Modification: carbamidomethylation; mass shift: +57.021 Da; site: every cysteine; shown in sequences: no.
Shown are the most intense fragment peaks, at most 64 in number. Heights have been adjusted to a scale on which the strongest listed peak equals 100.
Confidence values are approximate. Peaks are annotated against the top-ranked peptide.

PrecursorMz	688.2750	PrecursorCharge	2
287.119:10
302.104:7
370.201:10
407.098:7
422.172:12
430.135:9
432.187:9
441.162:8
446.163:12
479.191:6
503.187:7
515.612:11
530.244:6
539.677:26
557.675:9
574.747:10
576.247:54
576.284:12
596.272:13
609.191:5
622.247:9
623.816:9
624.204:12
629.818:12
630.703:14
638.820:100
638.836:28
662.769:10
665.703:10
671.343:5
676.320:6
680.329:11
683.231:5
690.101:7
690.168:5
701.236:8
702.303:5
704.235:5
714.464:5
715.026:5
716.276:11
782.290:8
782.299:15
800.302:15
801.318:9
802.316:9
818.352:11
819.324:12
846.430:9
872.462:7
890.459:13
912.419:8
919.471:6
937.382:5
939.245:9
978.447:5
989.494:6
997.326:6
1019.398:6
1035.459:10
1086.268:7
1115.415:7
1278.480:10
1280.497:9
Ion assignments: {"y3": 422.172, "y4": 479.191, "y5": 576.247, "y9": 1035.459, "y10": 1278.480, "b5": 701.236, "b6": 800.302, "b5-H2O": 683.231, "b6-H2O": 782.290}
Peptide candidates:
1) PY[+79.9663]VCTVPGCDK: 0.99
Monoisotopic mass: 1374.5349 Da | Error: +0.4 ppm | Intensity explained: 18% | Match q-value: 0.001 | Protein: Zinc finger protein 143 (ZNF143, P52747) | Protein positions: 386-396 | Organism: Homo sapiens | Precursor neutral mass: 1374.535 Da

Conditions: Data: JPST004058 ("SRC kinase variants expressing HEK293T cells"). organism=Homo sapiens. The sample: strain: HEK293T; material: cell lysate; extract: TiO2 phosphopeptide enrichment. Digestion: trypsin.